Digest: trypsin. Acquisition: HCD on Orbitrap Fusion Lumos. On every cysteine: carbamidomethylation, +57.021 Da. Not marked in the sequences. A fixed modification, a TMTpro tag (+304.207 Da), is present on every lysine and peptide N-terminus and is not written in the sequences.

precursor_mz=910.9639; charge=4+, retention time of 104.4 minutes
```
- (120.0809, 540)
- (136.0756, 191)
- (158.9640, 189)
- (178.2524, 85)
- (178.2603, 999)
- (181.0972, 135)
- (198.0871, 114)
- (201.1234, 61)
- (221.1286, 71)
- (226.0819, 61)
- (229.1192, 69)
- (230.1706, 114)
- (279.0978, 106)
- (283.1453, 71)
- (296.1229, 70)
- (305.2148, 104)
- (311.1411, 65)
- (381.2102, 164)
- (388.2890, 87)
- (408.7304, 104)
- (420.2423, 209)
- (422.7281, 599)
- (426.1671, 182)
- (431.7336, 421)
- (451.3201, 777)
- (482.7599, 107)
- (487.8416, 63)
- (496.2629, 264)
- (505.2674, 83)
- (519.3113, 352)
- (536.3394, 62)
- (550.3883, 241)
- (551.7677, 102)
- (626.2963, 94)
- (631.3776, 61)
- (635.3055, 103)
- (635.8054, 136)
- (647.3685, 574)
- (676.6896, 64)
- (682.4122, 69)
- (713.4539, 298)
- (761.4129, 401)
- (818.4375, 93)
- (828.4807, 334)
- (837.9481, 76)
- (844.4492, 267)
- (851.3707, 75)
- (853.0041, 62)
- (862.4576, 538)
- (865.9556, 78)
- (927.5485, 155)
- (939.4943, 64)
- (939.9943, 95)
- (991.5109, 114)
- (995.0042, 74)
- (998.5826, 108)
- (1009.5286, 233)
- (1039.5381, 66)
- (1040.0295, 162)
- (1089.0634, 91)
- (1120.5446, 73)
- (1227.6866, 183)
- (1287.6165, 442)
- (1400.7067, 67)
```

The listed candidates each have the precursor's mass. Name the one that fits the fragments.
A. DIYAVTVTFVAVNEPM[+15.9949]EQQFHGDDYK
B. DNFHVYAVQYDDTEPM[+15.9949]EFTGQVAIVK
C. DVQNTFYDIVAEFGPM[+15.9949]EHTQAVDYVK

Option: C; peptide: DVQNTFYDIVAEFGPM[+15.9949]EHTQAVDYVK. Count of matched b and y ions: 4 for A, 3 for B and 15 for C.

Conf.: 0.99
Peak annotations: {"y1": 451.3201, "y2": 550.3883, "y3": 713.4539, "y4": 828.4807, "y5": 927.5485, "y6": 998.5826, "y8": 1227.6866, "b1": 420.2423, "b2": 519.3113, "b3": 647.3685, "b4": 761.4129, "b5": 862.4576, "b6": 1009.5286, "b8": 1287.6165, "b9": 1400.7067, "b5-H2O": 844.4492, "b6-H2O": 991.5109, "internal DI-CO": 201.1234, "internal DI": 229.1192, "internal YD": 279.0978, "internal FY-CO": 283.1453, "internal FY": 311.1411, "internal FYD": 426.1671, "F immonium": 120.0809, "Y immonium": 136.0756, "tag ion": 305.2148}